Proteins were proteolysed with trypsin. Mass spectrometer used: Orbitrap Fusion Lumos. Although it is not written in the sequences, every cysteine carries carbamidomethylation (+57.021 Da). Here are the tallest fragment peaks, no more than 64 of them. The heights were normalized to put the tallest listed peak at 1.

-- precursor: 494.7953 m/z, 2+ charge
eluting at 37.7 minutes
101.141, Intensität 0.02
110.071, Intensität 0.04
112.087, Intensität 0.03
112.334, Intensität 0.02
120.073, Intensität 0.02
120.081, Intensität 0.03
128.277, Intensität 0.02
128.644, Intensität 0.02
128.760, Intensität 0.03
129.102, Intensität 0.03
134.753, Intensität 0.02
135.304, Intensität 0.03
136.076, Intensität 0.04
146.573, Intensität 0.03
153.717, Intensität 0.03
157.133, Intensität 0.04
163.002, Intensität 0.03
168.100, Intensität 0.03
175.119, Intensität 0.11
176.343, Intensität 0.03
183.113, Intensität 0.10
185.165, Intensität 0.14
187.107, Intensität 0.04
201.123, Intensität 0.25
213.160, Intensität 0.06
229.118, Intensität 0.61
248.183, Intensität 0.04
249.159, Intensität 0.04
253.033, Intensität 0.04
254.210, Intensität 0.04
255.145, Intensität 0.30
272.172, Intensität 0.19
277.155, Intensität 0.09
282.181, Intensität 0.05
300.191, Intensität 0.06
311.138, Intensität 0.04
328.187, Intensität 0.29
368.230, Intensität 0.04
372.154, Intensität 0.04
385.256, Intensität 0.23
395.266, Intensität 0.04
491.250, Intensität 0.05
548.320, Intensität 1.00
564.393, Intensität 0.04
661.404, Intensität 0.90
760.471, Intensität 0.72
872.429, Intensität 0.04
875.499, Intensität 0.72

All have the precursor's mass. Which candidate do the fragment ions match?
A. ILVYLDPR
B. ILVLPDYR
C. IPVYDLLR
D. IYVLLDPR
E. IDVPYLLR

IDVPYLLR, option E. Matched b and y ions stand at 3 for A, 2 for B, 2 for C, 4 for D and 6 for E.

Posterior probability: 0.90
Marked peaks: 112.087 imm. R-NH3, 136.076 imm. Y, 175.119 y(1), 201.123 a(2), 229.118 b(2), 249.159 int(YL-CO), 277.155 int(YL), 300.191 a(3), 328.187 b(3), 661.404 y(5), 760.471 y(6), 875.499 y(7)